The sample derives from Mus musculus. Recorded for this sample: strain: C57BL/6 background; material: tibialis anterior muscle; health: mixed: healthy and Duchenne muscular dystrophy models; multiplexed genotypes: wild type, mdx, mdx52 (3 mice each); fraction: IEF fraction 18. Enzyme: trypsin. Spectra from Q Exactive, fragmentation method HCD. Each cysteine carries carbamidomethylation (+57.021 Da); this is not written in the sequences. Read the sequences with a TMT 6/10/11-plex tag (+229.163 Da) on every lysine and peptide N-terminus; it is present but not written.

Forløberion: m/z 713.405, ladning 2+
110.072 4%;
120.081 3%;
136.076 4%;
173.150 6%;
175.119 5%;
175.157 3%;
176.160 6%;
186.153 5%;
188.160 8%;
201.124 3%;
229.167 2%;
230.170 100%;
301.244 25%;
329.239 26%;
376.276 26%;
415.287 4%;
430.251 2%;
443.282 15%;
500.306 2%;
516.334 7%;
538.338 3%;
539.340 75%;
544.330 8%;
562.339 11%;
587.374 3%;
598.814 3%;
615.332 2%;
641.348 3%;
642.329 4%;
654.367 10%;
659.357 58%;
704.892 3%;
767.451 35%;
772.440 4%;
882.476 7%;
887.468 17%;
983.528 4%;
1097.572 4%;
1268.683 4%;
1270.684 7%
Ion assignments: 136.076 immonium Y, 230.170 intact tag, 301.244 a1, 329.239 b1, 376.276 y1, 415.287 a2, 443.282 b2, 516.334 a3, 539.340 y2, 544.330 b3, 641.348 b4-18, 642.329 b4-17, 654.367 y3, 659.357 b4, 704.892 precursor-17^2+, 767.451 y4, 772.440 b5, 882.476 y5, 887.468 b6, 983.528 y6, 1097.572 y7
First choice: VNTN(deam)LDYK
Assignment confidence: almost certain
Modifications: deamidation on N4
Calculated mass: 1424.7917 Da
Explained intensity: 84%
Bonds covered: 7 of 7
Protein match: Nebulin (Neb, A0A571BF58)
Taxon: Mus musculus
Measured neutral mass: 1424.795 Da